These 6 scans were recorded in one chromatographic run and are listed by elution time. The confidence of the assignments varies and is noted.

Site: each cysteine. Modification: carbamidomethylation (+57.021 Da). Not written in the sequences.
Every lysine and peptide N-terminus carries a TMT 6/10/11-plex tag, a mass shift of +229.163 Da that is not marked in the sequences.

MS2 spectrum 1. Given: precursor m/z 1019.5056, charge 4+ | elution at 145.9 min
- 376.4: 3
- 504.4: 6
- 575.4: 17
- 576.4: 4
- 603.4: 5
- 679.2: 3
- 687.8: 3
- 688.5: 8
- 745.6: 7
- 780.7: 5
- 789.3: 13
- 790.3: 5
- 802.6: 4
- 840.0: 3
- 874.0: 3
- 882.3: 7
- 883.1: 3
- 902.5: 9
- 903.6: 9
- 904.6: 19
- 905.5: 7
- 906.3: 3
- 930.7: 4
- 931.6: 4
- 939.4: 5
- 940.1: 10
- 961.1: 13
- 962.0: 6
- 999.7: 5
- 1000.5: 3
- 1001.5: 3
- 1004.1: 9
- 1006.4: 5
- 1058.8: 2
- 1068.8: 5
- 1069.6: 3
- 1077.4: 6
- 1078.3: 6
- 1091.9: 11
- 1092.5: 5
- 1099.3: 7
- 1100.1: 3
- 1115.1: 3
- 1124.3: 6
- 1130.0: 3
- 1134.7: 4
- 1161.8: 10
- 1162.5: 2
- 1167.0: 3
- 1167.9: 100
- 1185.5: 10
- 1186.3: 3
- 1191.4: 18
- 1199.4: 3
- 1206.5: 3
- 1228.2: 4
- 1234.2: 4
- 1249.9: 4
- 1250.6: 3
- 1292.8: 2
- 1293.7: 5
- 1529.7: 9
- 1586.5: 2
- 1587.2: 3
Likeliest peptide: EIMWINDCEEEELLYDWSDKNTNIAQK at M+1 - 55%; else EIMWIN[+0.9840]DCEEEELLYDWSDKNTNIAQK - 20%; else EIMWINDCEEEELLYDWSDKN[+0.9840]TNIAQK - 5%; else something else - 20%
Precursor neutral mass: 4073.993 Da (M+1 peak)
Fragment matches under the best match:
- 376.4: 3 "y1"
- 504.4: 6 "y2"
- 575.4: 17 "y3"
- 576.4: 4 "y3 13C"
- 603.4: 5 "b3"
- 679.2: 3 "n/a"
- 687.8: 3 "n/a"
- 688.5: 8 "y4"
- 745.6: 7 "y9²⁺"
- 780.7: 5 "n/a"
- 789.3: 13 "b4 or y10²⁺"
- 790.3: 5 "n/a"
- 802.6: 4 "y5"
- 840.0: 3 "n/a"
- 874.0: 3 "n/a"
- 882.3: 7 "n/a"
- 883.1: 3 "n/a"
- 902.5: 9 "b5"
- 903.6: 9 "y6"
- 904.6: 19 "b12²⁺"
- 905.5: 7 "n/a"
- 906.3: 3 "n/a"
- 930.7: 4 "n/a"
- 931.6: 4 "n/a"
- 939.4: 5 "n/a"
- 940.1: 10 "n/a"
- 961.1: 13 "b13²⁺"
- 962.0: 6 "n/a"
- 999.7: 5 "n/a"
- 1000.5: 3 "n/a"
- 1001.5: 3 "n/a"
- 1004.1: 9 "n/a"
- 1006.4: 5 "n/a"
- 1058.8: 2 "n/a"
- 1068.8: 5 "n/a"
- 1069.6: 3 "n/a"
- 1077.4: 6 "n/a"
- 1078.3: 6 "n/a"
- 1091.9: 11 "n/a"
- 1092.5: 5 "n/a"
- 1099.3: 7 "n/a"
- 1100.1: 3 "n/a"
- 1115.1: 3 "n/a"
- 1124.3: 6 "n/a"
- 1130.0: 3 "n/a"
- 1134.7: 4 "n/a"
- 1161.8: 10 "n/a"
- 1162.5: 2 "n/a"
- 1167.0: 3 "n/a"
- 1167.9: 100 "n/a"
- 1185.5: 10 "n/a"
- 1186.3: 3 "n/a"
- 1191.4: 18 "n/a"
- 1199.4: 3 "n/a"
- 1206.5: 3 "n/a"
- 1228.2: 4 "n/a"
- 1234.2: 4 "n/a"
- 1249.9: 4 "n/a"
- 1250.6: 3 "n/a"
- 1292.8: 2 "n/a"
- 1293.7: 5 "n/a"
- 1529.7: 9 "n/a"
- 1586.5: 2 "n/a"
- 1587.2: 3 "n/a"

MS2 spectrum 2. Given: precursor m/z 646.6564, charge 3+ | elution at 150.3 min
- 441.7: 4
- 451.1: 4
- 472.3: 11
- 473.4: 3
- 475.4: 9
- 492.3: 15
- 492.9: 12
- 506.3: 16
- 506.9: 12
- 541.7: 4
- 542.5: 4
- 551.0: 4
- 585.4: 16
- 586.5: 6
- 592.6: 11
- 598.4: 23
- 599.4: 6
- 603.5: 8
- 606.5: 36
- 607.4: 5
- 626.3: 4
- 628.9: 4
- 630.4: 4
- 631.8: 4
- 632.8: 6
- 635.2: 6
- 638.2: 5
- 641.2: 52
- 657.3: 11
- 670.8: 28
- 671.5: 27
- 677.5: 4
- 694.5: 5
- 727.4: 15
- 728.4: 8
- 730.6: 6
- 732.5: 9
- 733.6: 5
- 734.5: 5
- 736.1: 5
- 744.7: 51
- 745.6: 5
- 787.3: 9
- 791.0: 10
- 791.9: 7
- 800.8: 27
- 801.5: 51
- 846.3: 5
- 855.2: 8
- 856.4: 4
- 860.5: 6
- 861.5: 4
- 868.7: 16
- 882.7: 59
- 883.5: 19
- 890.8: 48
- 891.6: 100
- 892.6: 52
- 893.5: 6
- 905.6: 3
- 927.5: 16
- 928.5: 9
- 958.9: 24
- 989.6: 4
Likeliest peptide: QNLFQEAEEFLYR with a sodium ion in place of a proton (+21.982 Da); the site is not settled - 40%; else something else - 60%
Precursor neutral mass: 1936.947 Da
Fragment matches:
- 441.7: 4 "n/a"
- 451.1: 4 "n/a"
- 472.3: 11 "b2"
- 473.4: 3 "b2 13C"
- 475.4: 9 "n/a"
- 492.3: 15 "n/a"
- 492.9: 12 "n/a"
- 506.3: 16 "b6²⁺"
- 506.9: 12 "n/a"
- 541.7: 4 "n/a"
- 542.5: 4 "n/a"
- 551.0: 4 "n/a"
- 585.4: 16 "b3"
- 586.5: 6 "b3 13C"
- 592.6: 11 "n/a"
- 598.4: 23 "y4"
- 599.4: 6 "y4 13C"
- 603.5: 8 "n/a"
- 606.5: 36 "b8²⁺"
- 607.4: 5 "n/a"
- 626.3: 4 "n/a"
- 628.9: 4 "n/a"
- 630.4: 4 "n/a"
- 631.8: 4 "n/a"
- 632.8: 6 "n/a"
- 635.2: 6 "n/a"
- 638.2: 5 "n/a"
- 641.2: 52 "n/a"
- 657.3: 11 "n/a"
- 670.8: 28 "b9²⁺"
- 671.5: 27 "n/a"
- 677.5: 4 "y10²⁺"
- 694.5: 5 "n/a"
- 727.4: 15 "y5"
- 728.4: 8 "y5 13C"
- 730.6: 6 "n/a"
- 732.5: 9 "b4"
- 733.6: 5 "b4 13C"
- 734.5: 5 "n/a"
- 736.1: 5 "n/a"
- 744.7: 51 "b10²⁺"
- 745.6: 5 "n/a"
- 787.3: 9 "n/a"
- 791.0: 10 "y12²⁺"
- 791.9: 7 "n/a"
- 800.8: 27 "b11²⁺"
- 801.5: 51 "n/a"
- 846.3: 5 "n/a"
- 855.2: 8 "n/a"
- 856.4: 4 "y6"
- 860.5: 6 "b5"
- 861.5: 4 "n/a"
- 868.7: 16 "n/a"
- 882.7: 59 "b12²⁺"
- 883.5: 19 "n/a"
- 890.8: 48 "n/a"
- 891.6: 100 "n/a"
- 892.6: 52 "n/a"
- 893.5: 6 "n/a"
- 905.6: 3 "n/a"
- 927.5: 16 "y7"
- 928.5: 9 "y7 13C"
- 958.9: 24 "n/a"
- 989.6: 4 "n/a"

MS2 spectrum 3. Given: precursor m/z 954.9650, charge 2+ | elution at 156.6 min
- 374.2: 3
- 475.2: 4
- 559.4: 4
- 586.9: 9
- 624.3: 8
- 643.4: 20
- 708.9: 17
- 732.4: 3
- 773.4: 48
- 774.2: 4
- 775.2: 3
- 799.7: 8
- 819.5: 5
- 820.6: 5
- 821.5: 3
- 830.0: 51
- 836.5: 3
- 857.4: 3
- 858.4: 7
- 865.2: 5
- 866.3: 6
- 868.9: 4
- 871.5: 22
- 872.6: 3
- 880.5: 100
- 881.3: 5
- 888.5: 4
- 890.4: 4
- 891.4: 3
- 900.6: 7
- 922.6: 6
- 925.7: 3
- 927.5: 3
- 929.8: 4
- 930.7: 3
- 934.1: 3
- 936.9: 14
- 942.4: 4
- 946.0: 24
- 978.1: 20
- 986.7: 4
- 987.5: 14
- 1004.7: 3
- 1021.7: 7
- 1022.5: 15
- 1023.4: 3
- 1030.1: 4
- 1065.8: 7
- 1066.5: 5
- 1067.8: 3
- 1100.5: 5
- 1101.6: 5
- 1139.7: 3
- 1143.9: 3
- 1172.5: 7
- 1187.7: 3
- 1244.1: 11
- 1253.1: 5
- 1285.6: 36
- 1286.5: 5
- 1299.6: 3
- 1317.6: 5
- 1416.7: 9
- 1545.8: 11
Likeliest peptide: NN[+0.9840]SNDIVNAIMELTM - 45%; else NNSN[+0.9840]DIVNAIMELTM - 30%; else N[+0.9840]NSNDIVNAIMELTM - 25%
Localization is not certain.
Precursor neutral mass: 1907.915 Da
Fragment matches under the best match:
- 374.2: 3 "n/a"
- 475.2: 4 "y4-H2O"
- 559.4: 4 "n/a"
- 586.9: 9 "n/a"
- 624.3: 8 "y5"
- 643.4: 20 "b4-NH3"
- 708.9: 17 "n/a"
- 732.4: 3 "n/a"
- 773.4: 48 "n/a"
- 774.2: 4 "n/a"
- 775.2: 3 "n/a"
- 799.7: 8 "n/a"
- 819.5: 5 "n/a"
- 820.6: 5 "n/a"
- 821.5: 3 "n/a"
- 830.0: 51 "n/a"
- 836.5: 3 "n/a"
- 857.4: 3 "n/a"
- 858.4: 7 "n/a"
- 865.2: 5 "n/a"
- 866.3: 6 "n/a"
- 868.9: 4 "n/a"
- 871.5: 22 "b6-NH3"
- 872.6: 3 "b6-NH3 13C"
- 880.5: 100 "n/a"
- 881.3: 5 "n/a"
- 888.5: 4 "b6"
- 890.4: 4 "n/a"
- 891.4: 3 "n/a"
- 900.6: 7 "n/a"
- 922.6: 6 "y8"
- 925.7: 3 "n/a"
- 927.5: 3 "n/a"
- 929.8: 4 "n/a"
- 930.7: 3 "n/a"
- 934.1: 3 "n/a"
- 936.9: 14 "n/a"
- 942.4: 4 "n/a"
- 946.0: 24 "precursor-H2O²⁺"
- 978.1: 20 "n/a"
- 986.7: 4 "n/a"
- 987.5: 14 "b7"
- 1004.7: 3 "n/a"
- 1021.7: 7 "y9"
- 1022.5: 15 "n/a"
- 1023.4: 3 "n/a"
- 1030.1: 4 "n/a"
- 1065.8: 7 "n/a"
- 1066.5: 5 "n/a"
- 1067.8: 3 "n/a"
- 1100.5: 5 "n/a"
- 1101.6: 5 "b8"
- 1139.7: 3 "n/a"
- 1143.9: 3 "n/a"
- 1172.5: 7 "b9"
- 1187.7: 3 "n/a"
- 1244.1: 11 "n/a"
- 1253.1: 5 "n/a"
- 1285.6: 36 "b10"
- 1286.5: 5 "b10 13C"
- 1299.6: 3 "n/a"
- 1317.6: 5 "n/a"
- 1416.7: 9 "b11"
- 1545.8: 11 "b12"

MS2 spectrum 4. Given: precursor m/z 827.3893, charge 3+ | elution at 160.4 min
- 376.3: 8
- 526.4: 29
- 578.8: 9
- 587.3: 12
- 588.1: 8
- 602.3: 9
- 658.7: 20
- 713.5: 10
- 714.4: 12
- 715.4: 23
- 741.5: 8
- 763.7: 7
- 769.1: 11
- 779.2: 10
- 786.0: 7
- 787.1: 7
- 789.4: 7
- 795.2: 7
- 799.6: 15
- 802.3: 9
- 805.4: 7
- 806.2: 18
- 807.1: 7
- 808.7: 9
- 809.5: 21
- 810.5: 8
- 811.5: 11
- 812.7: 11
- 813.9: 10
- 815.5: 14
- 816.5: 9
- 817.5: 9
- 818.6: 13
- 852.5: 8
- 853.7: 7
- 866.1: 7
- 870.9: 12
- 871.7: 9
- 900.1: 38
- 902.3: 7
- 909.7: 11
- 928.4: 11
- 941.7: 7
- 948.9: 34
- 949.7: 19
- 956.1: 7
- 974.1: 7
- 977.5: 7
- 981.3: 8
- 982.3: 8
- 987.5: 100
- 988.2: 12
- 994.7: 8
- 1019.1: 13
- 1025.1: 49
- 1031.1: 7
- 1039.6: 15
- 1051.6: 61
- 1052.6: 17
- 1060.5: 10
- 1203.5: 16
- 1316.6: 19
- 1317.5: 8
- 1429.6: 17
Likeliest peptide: CYIQVTGM[+15.9949]TCASCVANIER at M+2 - 40%; else something else - 60%
Precursor neutral mass: 2479.146 Da (M+2 peak)
Fragment matches:
- 376.3: 8 "n/a"
- 526.4: 29 "n/a"
- 578.8: 9 "n/a"
- 587.3: 12 "n/a"
- 588.1: 8 "n/a"
- 602.3: 9 "y5"
- 658.7: 20 "n/a"
- 713.5: 10 "n/a"
- 714.4: 12 "y12²⁺"
- 715.4: 23 "n/a"
- 741.5: 8 "n/a"
- 763.7: 7 "n/a"
- 769.1: 11 "n/a"
- 779.2: 10 "n/a"
- 786.0: 7 "n/a"
- 787.1: 7 "n/a"
- 789.4: 7 "n/a"
- 795.2: 7 "n/a"
- 799.6: 15 "n/a"
- 802.3: 9 "n/a"
- 805.4: 7 "n/a"
- 806.2: 18 "n/a"
- 807.1: 7 "n/a"
- 808.7: 9 "n/a"
- 809.5: 21 "b12²⁺"
- 810.5: 8 "n/a"
- 811.5: 11 "n/a"
- 812.7: 11 "n/a"
- 813.9: 10 "n/a"
- 815.5: 14 "n/a"
- 816.5: 9 "n/a"
- 817.5: 9 "n/a"
- 818.6: 13 "n/a"
- 852.5: 8 "n/a"
- 853.7: 7 "n/a"
- 866.1: 7 "n/a"
- 870.9: 12 "n/a"
- 871.7: 9 "n/a"
- 900.1: 38 "n/a"
- 902.3: 7 "n/a"
- 909.7: 11 "n/a"
- 928.4: 11 "n/a"
- 941.7: 7 "n/a"
- 948.9: 34 "y8"
- 949.7: 19 "n/a"
- 956.1: 7 "n/a"
- 974.1: 7 "n/a"
- 977.5: 7 "b6-NH3"
- 981.3: 8 "n/a"
- 982.3: 8 "n/a"
- 987.5: 100 "n/a"
- 988.2: 12 "n/a"
- 994.7: 8 "b6"
- 1019.1: 13 "n/a"
- 1025.1: 49 "n/a"
- 1031.1: 7 "n/a"
- 1039.6: 15 "n/a"
- 1051.6: 61 "b7"
- 1052.6: 17 "b7 13C"
- 1060.5: 10 "n/a"
- 1203.5: 16 "n/a"
- 1316.6: 19 "n/a"
- 1317.5: 8 "n/a"
- 1429.6: 17 "n/a"

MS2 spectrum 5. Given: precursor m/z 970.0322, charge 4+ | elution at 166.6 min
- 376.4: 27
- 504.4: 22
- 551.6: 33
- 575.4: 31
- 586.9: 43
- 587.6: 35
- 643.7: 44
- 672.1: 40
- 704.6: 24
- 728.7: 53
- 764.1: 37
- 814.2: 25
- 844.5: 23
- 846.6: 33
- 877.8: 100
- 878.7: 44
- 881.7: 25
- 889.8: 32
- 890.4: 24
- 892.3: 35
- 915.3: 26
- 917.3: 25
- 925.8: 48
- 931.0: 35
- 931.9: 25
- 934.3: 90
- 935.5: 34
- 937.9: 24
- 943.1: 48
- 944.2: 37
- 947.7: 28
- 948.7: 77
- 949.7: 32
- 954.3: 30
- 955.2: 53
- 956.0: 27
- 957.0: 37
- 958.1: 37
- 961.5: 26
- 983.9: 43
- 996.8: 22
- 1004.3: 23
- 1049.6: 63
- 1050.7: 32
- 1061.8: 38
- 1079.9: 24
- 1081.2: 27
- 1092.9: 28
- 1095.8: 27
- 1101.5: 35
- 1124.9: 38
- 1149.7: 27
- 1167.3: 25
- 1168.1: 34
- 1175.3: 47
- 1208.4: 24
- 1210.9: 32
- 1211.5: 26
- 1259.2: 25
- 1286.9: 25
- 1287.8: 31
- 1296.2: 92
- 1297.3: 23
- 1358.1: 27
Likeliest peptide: ILFLGAGEAALGIANLIVMSMVENGLSEQEAQK at M+2 - 55%; else ILFLGAGEAALGIAN[+0.9840]LIVMSMVENGLSEQEAQK at M+1 - 20%; else ILFLGAGEAALGIANLIVMSMVEN[+0.9840]GLSEQEAQK at M+1 - 10%
The 1 Da shift has two readings: isotope or deamidation.
Precursor neutral mass: 3876.100 Da (M+2 peak)
Fragment matches under the best match:
- 376.4: 27 "y1"
- 504.4: 22 "y2"
- 551.6: 33 "n/a"
- 575.4: 31 "y3"
- 586.9: 43 "n/a"
- 587.6: 35 "n/a"
- 643.7: 44 "n/a"
- 672.1: 40 "n/a"
- 704.6: 24 "y4"
- 728.7: 53 "n/a"
- 764.1: 37 "n/a"
- 814.2: 25 "n/a"
- 844.5: 23 "b6"
- 846.6: 33 "y13²⁺"
- 877.8: 100 "b16²⁺"
- 878.7: 44 "n/a"
- 881.7: 25 "n/a"
- 889.8: 32 "n/a"
- 890.4: 24 "n/a"
- 892.3: 35 "n/a"
- 915.3: 26 "n/a"
- 917.3: 25 "n/a"
- 925.8: 48 "n/a"
- 931.0: 35 "n/a"
- 931.9: 25 "n/a"
- 934.3: 90 "b17²⁺"
- 935.5: 34 "n/a"
- 937.9: 24 "n/a"
- 943.1: 48 "n/a"
- 944.2: 37 "n/a"
- 947.7: 28 "n/a"
- 948.7: 77 "n/a"
- 949.7: 32 "n/a"
- 954.3: 30 "n/a"
- 955.2: 53 "n/a"
- 956.0: 27 "n/a"
- 957.0: 37 "n/a"
- 958.1: 37 "n/a"
- 961.5: 26 "y6"
- 983.9: 43 "b18²⁺"
- 996.8: 22 "n/a"
- 1004.3: 23 "n/a"
- 1049.6: 63 "n/a"
- 1050.7: 32 "n/a"
- 1061.8: 38 "y17²⁺"
- 1079.9: 24 "n/a"
- 1081.2: 27 "n/a"
- 1092.9: 28 "b20²⁺"
- 1095.8: 27 "n/a"
- 1101.5: 35 "b9"
- 1124.9: 38 "n/a"
- 1149.7: 27 "n/a"
- 1167.3: 25 "n/a"
- 1168.1: 34 "n/a"
- 1175.3: 47 "y19²⁺"
- 1208.4: 24 "n/a"
- 1210.9: 32 "y20²⁺"
- 1211.5: 26 "n/a"
- 1259.2: 25 "n/a"
- 1286.9: 25 "y22-H2O²⁺"
- 1287.8: 31 "n/a"
- 1296.2: 92 "n/a"
- 1297.3: 23 "n/a"
- 1358.1: 27 "b25²⁺"

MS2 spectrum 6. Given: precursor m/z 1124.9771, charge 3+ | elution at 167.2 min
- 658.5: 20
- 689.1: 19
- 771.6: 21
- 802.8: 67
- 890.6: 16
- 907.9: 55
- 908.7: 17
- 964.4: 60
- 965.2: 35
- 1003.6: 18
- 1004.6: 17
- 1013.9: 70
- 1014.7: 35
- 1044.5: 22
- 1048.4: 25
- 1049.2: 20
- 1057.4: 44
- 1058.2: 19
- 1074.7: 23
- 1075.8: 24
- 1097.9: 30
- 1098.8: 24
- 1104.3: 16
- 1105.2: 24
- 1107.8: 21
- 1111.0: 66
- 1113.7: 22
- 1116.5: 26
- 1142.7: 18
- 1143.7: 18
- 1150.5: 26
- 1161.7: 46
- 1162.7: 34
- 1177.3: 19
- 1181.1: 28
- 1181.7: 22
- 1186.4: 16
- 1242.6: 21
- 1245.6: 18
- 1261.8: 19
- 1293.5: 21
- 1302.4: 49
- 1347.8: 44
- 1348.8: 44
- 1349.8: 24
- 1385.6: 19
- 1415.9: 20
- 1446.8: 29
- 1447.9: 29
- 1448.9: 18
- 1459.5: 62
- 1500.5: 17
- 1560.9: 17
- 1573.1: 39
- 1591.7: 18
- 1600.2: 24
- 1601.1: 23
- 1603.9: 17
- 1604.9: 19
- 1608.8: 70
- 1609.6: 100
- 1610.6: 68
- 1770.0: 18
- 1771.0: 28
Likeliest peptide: GGISNILEELVVQPLLVSVSALTLATETVR, carrying a sodium ion in place of a proton (+21.982 Da) at an undetermined site - 40%; else something else - 60%
Precursor neutral mass: 3371.909 Da
Fragment matches:
- 658.5: 20 "b5"
- 689.1: 19 "n/a"
- 771.6: 21 "n/a"
- 802.8: 67 "n/a"
- 890.6: 16 "y8"
- 907.9: 55 "b15²⁺"
- 908.7: 17 "n/a"
- 964.4: 60 "b16²⁺"
- 965.2: 35 "n/a"
- 1003.6: 18 "y9"
- 1004.6: 17 "n/a"
- 1013.9: 70 "b17²⁺"
- 1014.7: 35 "n/a"
- 1044.5: 22 "n/a"
- 1048.4: 25 "n/a"
- 1049.2: 20 "n/a"
- 1057.4: 44 "b18²⁺"
- 1058.2: 19 "n/a"
- 1074.7: 23 "y10"
- 1075.8: 24 "n/a"
- 1097.9: 30 "b19-H2O²⁺"
- 1098.8: 24 "n/a"
- 1104.3: 16 "n/a"
- 1105.2: 24 "y21²⁺"
- 1107.8: 21 "n/a"
- 1111.0: 66 "n/a"
- 1113.7: 22 "n/a"
- 1116.5: 26 "n/a"
- 1142.7: 18 "n/a"
- 1143.7: 18 "y11-H2O"
- 1150.5: 26 "b20²⁺"
- 1161.7: 46 "y11"
- 1162.7: 34 "y11 13C"
- 1177.3: 19 "n/a"
- 1181.1: 28 "y22²⁺"
- 1181.7: 22 "n/a"
- 1186.4: 16 "n/a"
- 1242.6: 21 "n/a"
- 1245.6: 18 "y23²⁺"
- 1261.8: 19 "n/a"
- 1293.5: 21 "n/a"
- 1302.4: 49 "n/a"
- 1347.8: 44 "y13"
- 1348.8: 44 "n/a"
- 1349.8: 24 "n/a"
- 1385.6: 19 "n/a"
- 1415.9: 20 "n/a"
- 1446.8: 29 "y14"
- 1447.9: 29 "a12"
- 1448.9: 18 "n/a"
- 1459.5: 62 "n/a"
- 1500.5: 17 "n/a"
- 1560.9: 17 "n/a"
- 1573.1: 39 "n/a"
- 1591.7: 18 "n/a"
- 1600.2: 24 "b29²⁺"
- 1601.1: 23 "n/a"
- 1603.9: 17 "b13"
- 1604.9: 19 "b13 13C"
- 1608.8: 70 "n/a"
- 1609.6: 100 "n/a"
- 1610.6: 68 "n/a"
- 1770.0: 18 "y17"
- 1771.0: 28 "n/a"

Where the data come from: The biological material was derived from Homo sapiens. The proteins underwent trypsin digestion. MS2 spectra: CID, acquired on Orbitrap Fusion Lumos. MS2 resolution: low (0.5 m/z tolerance).